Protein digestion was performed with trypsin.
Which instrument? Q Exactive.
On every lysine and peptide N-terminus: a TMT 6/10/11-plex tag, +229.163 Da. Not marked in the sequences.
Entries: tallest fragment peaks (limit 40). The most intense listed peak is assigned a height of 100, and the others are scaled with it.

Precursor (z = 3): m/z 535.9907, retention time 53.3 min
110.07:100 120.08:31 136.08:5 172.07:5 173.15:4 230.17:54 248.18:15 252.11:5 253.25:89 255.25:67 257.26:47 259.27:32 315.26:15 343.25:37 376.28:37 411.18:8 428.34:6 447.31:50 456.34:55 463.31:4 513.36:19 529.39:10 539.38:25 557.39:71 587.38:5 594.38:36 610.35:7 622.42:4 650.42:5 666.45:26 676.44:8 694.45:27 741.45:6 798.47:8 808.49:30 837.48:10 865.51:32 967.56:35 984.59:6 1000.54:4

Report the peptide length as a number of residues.
10 residues.

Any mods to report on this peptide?
Negative.

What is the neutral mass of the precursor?
Using (m/z − 1.00728) × 3, the mass is 1604.950 Da.

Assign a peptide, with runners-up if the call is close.
LLTHNGFFAK [0.99]

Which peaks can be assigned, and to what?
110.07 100 imm(H)
120.08 31 imm(F)
136.08 5 unknown
172.07 5 NG internal
173.15 4 unknown
230.17 54 intact tag
248.18 15 unknown
252.11 5 HN internal
253.25 89 unknown
255.25 67 unknown
257.26 47 unknown
259.27 32 unknown
315.26 15 a1
343.25 37 b1
376.28 37 y1
411.18 8 unknown
428.34 6 a2
447.31 50 y2
456.34 55 b2
463.31 4 unknown
513.36 19 unknown
529.39 10 a3
539.38 25 b3-H2O
557.39 71 b3
587.38 5 unknown
594.38 36 y3
610.35 7 unknown
622.42 4 unknown
650.42 5 unknown
666.45 26 a4
676.44 8 b4-H2O
694.45 27 b4
741.45 6 y4
798.47 8 y5
808.49 30 b5
837.48 10 unknown
865.51 32 b6
967.56 35 unknown
984.59 6 unknown
1000.54 4 unknown

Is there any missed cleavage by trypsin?
None present.

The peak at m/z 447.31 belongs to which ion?
The annotation at m/z 447.31 is y2, which stands for the last 2 residues (AK), charge 1+.

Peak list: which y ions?
y1, y2, y3, y4 and y5.

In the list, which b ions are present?
b1, b2, b3, b4, b5 and b6.